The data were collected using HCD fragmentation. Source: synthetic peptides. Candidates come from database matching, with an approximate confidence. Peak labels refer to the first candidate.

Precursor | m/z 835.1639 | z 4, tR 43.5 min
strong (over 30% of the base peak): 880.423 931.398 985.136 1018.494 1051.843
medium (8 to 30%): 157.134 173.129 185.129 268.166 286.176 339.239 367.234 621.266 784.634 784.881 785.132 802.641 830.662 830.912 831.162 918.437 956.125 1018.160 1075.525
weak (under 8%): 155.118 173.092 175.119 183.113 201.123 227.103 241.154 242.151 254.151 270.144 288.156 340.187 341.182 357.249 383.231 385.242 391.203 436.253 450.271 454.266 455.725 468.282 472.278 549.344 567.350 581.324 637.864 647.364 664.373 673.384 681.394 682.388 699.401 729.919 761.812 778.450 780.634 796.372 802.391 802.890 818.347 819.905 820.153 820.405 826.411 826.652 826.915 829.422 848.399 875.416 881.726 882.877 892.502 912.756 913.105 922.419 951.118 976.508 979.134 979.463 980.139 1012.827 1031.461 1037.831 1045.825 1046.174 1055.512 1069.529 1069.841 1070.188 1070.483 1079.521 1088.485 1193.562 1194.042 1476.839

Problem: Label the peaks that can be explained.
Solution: [(157.134, "a2"), (173.092, "AT internal"), (173.129, "TV-CO internal"), (175.119, "y1"), (183.113, "TV-H2O internal"), (185.129, "b2"), (201.123, "TV internal"), (227.103, "PE internal"), (268.166, "b3-H2O"), (270.144, "TVS-H2O internal"), (286.176, "b3"), (288.156, "TVS internal"), (340.187, "LPE internal"), (357.249, "a4"), (367.234, "b4-H2O"), (385.242, "b4"), (391.203, "y6(2+)"), (454.266, "b5-H2O"), (455.725, "y7(2+)"), (472.278, "b5"), (567.350, "b6-H2O"), (621.266, "y14(3+)"), (673.384, "b13-H2O(2+)"), (681.394, "b7-H2O"), (682.388, "b13(2+)"), (699.401, "b7"), (729.919, "b14-H2O(2+)"), (761.812, "y11(2+)"), (778.450, "b8-H2O"), (818.347, "y12(2+)"), (830.662, "parent-H2O(4+)"), (830.912, "parent-NH3(4+)"), (831.162, "parent-NH3(4+) M+1"), (880.423, "y21(3+)"), (882.877, "y13(2+)"), (918.437, "y22(3+)"), (931.398, "y14(2+)"), (956.125, "y23(3+)"), (985.136, "y24(3+)"), (1018.160, "y25(3+)"), (1018.494, "y25(3+) M+1"), (1031.461, "y16(2+)"), (1051.843, "y26(3+)"), (1075.525, "y27(3+)"), (1088.485, "y17(2+)"), (1193.562, "y19(2+)"), (1476.839, "b14")]

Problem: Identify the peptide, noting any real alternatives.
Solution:
1) LATVSLNPRPLNSLPELYC[Carbamidomethyl]C[Carbamidomethyl]EERSSFER (99%)

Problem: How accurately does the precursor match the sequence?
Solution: The error is +1.0 ppm, given a calculated m/z of 835.1631.

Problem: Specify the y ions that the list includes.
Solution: y1, y6, y7, y11, y12, y13, y14, y16, y17, y19, y21, y22, y23, y24, y25, y26 and y27.

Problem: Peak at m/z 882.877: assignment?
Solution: m/z 882.877: y13(2+), the last 13 residues (ELYCCEERSSFER), charge 2+.